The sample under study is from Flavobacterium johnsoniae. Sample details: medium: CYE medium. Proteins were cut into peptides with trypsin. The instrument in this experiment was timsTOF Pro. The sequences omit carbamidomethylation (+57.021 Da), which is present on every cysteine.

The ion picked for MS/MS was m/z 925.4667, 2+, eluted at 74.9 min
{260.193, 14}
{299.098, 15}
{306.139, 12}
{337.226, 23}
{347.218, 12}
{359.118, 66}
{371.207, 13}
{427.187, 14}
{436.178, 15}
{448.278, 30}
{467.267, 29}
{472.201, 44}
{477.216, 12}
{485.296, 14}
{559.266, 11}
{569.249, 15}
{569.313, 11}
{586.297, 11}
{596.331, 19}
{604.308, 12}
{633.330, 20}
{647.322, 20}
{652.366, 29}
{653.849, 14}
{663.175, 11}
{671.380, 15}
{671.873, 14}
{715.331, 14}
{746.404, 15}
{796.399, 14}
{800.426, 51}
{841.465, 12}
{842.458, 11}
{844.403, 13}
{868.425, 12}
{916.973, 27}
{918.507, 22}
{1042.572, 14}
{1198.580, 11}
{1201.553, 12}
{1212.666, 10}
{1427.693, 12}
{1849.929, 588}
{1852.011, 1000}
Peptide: NDEILEFSHIGFTSLK - 90%
PTMs: none | Bonds covered: 6 of 15 | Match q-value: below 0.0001 | Organism: Flavobacterium johnsoniae | Observed mass: 1848.919 Da | Order taken from the database: N1-E3, E6-I10, G11-F12, T13-S14, L15-K16
Interpreted peaks:
y2 +LK: 260.193
y4 +TS: 448.278
y6 +GF: 652.366
y11 2+: 633.330
y13 2+ +IL: 746.404
b3 +NDE: 359.118
b4 +I: 472.201
b10: 1198.580
p-NH3 2+: 916.973
p: 1849.929